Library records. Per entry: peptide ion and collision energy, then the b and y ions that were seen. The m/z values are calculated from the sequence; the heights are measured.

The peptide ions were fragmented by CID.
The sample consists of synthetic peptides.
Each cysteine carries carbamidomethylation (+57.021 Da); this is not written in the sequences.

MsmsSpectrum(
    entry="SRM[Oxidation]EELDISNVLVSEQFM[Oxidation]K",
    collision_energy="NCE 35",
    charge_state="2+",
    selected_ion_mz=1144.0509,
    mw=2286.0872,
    mass_to_charge=np.array([785.350,877.372,884.418,990.456,997.502,1290.599,1297.646,1403.683,1410.730,1502.752,1525.757,1718.827]),
    rel=np.array([71,100,29,29,71,57,29,29,86,100,14,29]),
    label=["y6","b7","y7","b8","y8","b11","y11","b12","y12","b13","y13","b15"]
)

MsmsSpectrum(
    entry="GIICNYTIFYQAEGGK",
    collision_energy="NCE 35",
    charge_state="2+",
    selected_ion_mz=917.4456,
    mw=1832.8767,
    mass_to_charge=np.array([261.156,284.197,390.198,444.228,450.217,461.235,558.270,589.294,721.334,752.357,775.851,822.381,832.393,888.935,899.426,935.466,1012.510,1082.534,1113.557,1245.597,1276.621,1373.656,1390.664,1444.693,1550.694,1573.736,1630.757,1687.778]),
    rel=np.array([2,1,6,3,2,11,2,17,11,39,27,7,34,1,100,12,26,13,52,8,19,8,16,5,12,7,2,1]),
    label=["y3","b3","y4","b4","y8++","y5","b5","y6","b6","y7","y13++","b7","y14++","y15++","y8","b8","y9","b9","y10","b10","y11","b11","y12","b12","y13","b13","b14","b15"]
)

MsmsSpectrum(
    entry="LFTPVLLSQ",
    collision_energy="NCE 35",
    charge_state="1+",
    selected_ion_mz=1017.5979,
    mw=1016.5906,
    mass_to_charge=np.array([362.207,460.277,558.329,559.345,656.398,671.413,757.445,784.497,871.529,904.514]),
    rel=np.array([1,6,6,3,70,40,39,100,45,3]),
    label=["b3","y4","b5","y5","y6","b6","y7","b7","b8","y8"]
)

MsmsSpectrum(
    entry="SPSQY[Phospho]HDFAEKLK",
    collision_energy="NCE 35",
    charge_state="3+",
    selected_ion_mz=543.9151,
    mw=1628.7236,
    mass_to_charge=np.array([185.092,260.197,272.124,294.689,368.224,388.292,390.639,400.183,425.737,448.153,494.267,517.334,521.687,557.206,588.372,615.781,621.727,643.212,679.811,685.774,723.327,735.440,742.316,771.853,780.271,850.467,895.298,1242.446]),
    rel=np.array([31,8,5,3,20,8,11,9,11,42,17,51,32,5,17,18,8,5,20,9,100,28,31,20,5,11,8,3]),
    label=["b2","y2","b3","y5++","y6++","y3","b6++","b4","y7++","b7++","y8++","y4","b8++","b9++","y5","y9++","b10++","b5","y10++","b11++","y11++","y6","b12++","y12++","b6","y7","b7","b10"]
)

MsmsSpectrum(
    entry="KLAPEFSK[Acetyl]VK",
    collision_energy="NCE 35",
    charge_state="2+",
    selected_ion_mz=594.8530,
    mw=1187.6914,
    mass_to_charge=np.array([242.186,246.181,313.223,416.287,438.745,474.263,503.319,521.800,530.805,539.319,650.387,686.387,773.419,779.430,876.483,943.525,947.520,1042.593,1060.604]),
    rel=np.array([5,1,15,2,13,12,4,1,1,4,8,2,1,3,100,4,64,12,39]),
    label=["b2","y2","b3","y3","y7++","y8++","y4","b9++","y9++","b5","y5","b6","b7","y6","y7","b8","y8","b9","y9"]
)

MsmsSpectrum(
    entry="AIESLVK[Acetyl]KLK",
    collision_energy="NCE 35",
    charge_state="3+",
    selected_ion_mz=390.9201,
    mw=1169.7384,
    mass_to_charge=np.array([185.128,429.295,493.816,550.358]),
    rel=np.array([9,5,100,6]),
    label=["b2","y7++","y8++","y9++"]
)

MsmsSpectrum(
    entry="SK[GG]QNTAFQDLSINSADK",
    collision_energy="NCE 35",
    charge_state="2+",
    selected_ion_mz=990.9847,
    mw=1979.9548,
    mass_to_charge=np.array([330.177,333.177,420.209,424.230,458.236,481.743,534.252,545.772,572.279,619.307,647.336,654.825,667.820,673.326,724.362,734.368,744.363,781.384,824.900,826.400,847.452,860.418,891.432,917.932,947.469,962.479,1019.490,1090.537,1134.517,1237.606,1247.601,1308.643,1334.634,1409.691,1447.718,1523.734,1561.760,1648.792,1651.792,1719.830,1834.857]),
    rel=np.array([13,5,16,1,19,1,47,3,10,1,27,8,2,15,1,89,32,1,1,7,57,2,31,9,8,60,19,42,29,100,38,58,13,28,30,31,11,3,23,7,3]),
    label=["b2","y3","y4","y8++","b3","y9++","y5","y10++","b4","y11++","y6","y12++","b11++","b5","b12++","y7","b6","b13++","b14++","y15++","y8","b15++","b7","b16++","y16++","y9","b8","y10","b9","y11","b10","y12","b11","y13","b12","y14","b13","b14","y15","b15","b16"]
)

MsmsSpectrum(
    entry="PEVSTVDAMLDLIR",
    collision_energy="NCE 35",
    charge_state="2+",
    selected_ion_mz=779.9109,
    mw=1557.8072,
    mass_to_charge=np.array([227.103,288.203,326.171,401.287,413.203,514.251,516.314,613.319,629.398,666.863,728.346,731.385,760.439,799.383,831.476,930.424,946.503,1043.508,1045.571,1146.619,1158.535,1233.651,1271.619,1332.719,1384.703,1461.762]),
    rel=np.array([7,3,21,12,8,6,22,12,25,2,17,2,25,3,41,9,100,6,49,27,10,50,3,34,5,2]),
    label=["b2","y2","b3","y3","b4","b5","y4","b6","y5","y12++","b7","y13++","y6","b8","y7","b9","y8","b10","y9","y10","b11","y11","b12","y12","b13","y13"]
)

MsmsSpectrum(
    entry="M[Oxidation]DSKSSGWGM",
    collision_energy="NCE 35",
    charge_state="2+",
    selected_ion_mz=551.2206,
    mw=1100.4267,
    mass_to_charge=np.array([207.080,263.070,283.118,350.102,355.145,376.673,393.159,420.189,448.184,450.181,476.695,477.703,478.197,537.213,565.229,624.245,652.261,709.282,752.340,839.372,895.361,952.383,954.399]),
    rel=np.array([43,50,2,18,2,7,14,5,36,18,50,48,18,18,9,11,20,20,23,52,100,32,7]),
    label=["y2","b2","b5++","b3","b7++","y7++","y3","y8++","b8++","y4","b9++","y9++","b4","y5","b5","y6","b6","b7","y7","y8","b8","b9","y9"]
)

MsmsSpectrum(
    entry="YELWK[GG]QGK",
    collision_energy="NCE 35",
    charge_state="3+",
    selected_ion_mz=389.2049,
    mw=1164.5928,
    mass_to_charge=np.array([147.113,204.134,287.669,293.113,332.193,380.709,406.197,417.711,437.251,481.740,501.772,510.251,574.331,592.277,760.410]),
    rel=np.array([12,13,13,46,44,48,11,9,100,4,18,7,11,10,2]),
    label=["y1","y2","y4++","b2","y3","y5++","b3","b5++","y6++","b6++","y7++","b7++","y4","b4","y5"]
)